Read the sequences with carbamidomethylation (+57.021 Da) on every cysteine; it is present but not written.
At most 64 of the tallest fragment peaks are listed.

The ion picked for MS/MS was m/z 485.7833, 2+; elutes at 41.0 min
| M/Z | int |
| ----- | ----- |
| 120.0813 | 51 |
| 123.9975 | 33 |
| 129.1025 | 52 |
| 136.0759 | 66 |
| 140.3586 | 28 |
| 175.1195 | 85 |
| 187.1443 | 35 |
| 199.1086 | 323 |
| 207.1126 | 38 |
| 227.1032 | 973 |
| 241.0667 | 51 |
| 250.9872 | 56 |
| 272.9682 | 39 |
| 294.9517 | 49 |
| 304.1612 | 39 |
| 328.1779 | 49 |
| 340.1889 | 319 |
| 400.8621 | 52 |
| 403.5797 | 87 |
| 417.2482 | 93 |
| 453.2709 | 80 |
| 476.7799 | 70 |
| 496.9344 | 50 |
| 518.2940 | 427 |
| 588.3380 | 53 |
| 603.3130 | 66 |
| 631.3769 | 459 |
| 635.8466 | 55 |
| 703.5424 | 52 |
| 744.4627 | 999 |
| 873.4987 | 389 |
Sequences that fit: {"PEIITLER": 0.99}
Monoisotopic mass: 969.5495 Da | Precursor mass error: +2.6 ppm | Cleavages seen: 7 of 7 | Source protein: DnaJ homolog subfamily C member 10 (DNAJC10, Q8IXB1)
Labelled peaks: 175.1195: y1+, 304.1612: y2+, 417.2482: y3+, 518.2940: y4+, 631.3769: y5+, 744.4627: y6+, 873.4987: y7+, 227.1032: b2+, 340.1889: b3+, 453.2709: b4+, 199.1086: a2+, 476.7799: prec-H2O++

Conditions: Sample species: Homo sapiens. The spectra were recorded with HCD fragmentation.